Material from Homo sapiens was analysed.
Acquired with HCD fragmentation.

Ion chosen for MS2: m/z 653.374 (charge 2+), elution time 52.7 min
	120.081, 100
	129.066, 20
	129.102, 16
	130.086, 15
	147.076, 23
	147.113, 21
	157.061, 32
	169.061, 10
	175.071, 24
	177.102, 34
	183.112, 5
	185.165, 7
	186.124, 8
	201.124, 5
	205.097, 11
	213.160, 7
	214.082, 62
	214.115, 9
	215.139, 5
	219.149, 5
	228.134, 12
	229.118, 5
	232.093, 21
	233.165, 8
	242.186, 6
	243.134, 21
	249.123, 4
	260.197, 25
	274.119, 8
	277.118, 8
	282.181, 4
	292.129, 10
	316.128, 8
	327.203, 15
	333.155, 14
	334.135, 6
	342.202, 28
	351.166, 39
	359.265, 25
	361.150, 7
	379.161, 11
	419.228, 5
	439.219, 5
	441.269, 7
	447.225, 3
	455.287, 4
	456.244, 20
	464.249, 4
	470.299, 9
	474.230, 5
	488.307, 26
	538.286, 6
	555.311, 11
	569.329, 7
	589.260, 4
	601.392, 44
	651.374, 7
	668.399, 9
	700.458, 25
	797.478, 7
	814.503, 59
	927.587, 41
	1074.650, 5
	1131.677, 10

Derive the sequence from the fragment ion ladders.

Precursor record: m/z 653.374 | charge 2+ | neutral mass 1304.733 Da.

We read the y series from the C-terminus, starting from water plus a proton (19.018):
y1 147.113: +128.095 = K
y2 260.197: +113.084 = L/I
y3 359.265: +99.068 = V
y4 488.307: +129.042 = E
y5 601.392: +113.085 = L/I
y6 700.458: +99.066 = V
y7 814.503: +114.045 = N
y8 927.587: +113.084 = L/I
y9 1074.650: +147.063 = F
y10 1131.677: +57.027 = G
Gap between the last y ion and the whole peptide (MH+): 174.06 = maybe S + S

Reading from the N-terminal end, the b series starts at a proton (1.007):
b2 175.071: +174.064 = maybe S + S
b3 232.093: +57.022 = G
b4 379.161: +147.068 = F

That gives <gap 174.064>GFLNVLEVLK; these steps do not settle the rest. L is written for L/I.

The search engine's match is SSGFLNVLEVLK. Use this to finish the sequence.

Gap 174.064 -> SS (174.064)
Peptide mass: 1304.734 Da (calculated).

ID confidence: 99%
Interpreted peaks:
m/z 147.113: y1 +K
m/z 260.197: y2 +L
m/z 359.265: y3 +V
m/z 488.307: y4 +E
m/z 601.392: y5 +L
m/z 700.458: y6 +V
m/z 814.503: y7 +N
m/z 927.587: y8 +L
m/z 1074.650: y9 +F
m/z 1131.677: y10 +G
m/z 175.071: b2 +SS
m/z 232.093: b3 +G
m/z 379.161: b4 +F
m/z 129.102: y1-H2O
m/z 130.086: y1-NH3
m/z 242.186: y2-H2O
m/z 470.299: y4-H2O
m/z 797.478: y7-NH3
m/z 455.287: y8-H2O^2
m/z 157.061: b2-H2O
m/z 214.082: b3-H2O
m/z 361.150: b4-H2O
m/z 474.230: b5-H2O
m/z 589.260: b6-NH3
m/z 147.076: a2
m/z 351.166: a4
m/z 177.102: internal GF-CO
m/z 185.165: internal VL-CO
m/z 201.124: internal EV-CO
m/z 205.097: internal GF
m/z 213.160: internal VL
m/z 215.139: internal LE-CO
m/z 228.134: internal LN
m/z 229.118: internal EV
m/z 243.134: internal LE
m/z 274.119: internal SGF-H2O
m/z 292.129: internal SGF
m/z 327.203: internal LNV
m/z 342.202: internal VLE
m/z 441.269: internal VLEV
m/z 456.244: internal NVLE
m/z 120.081: Imm-F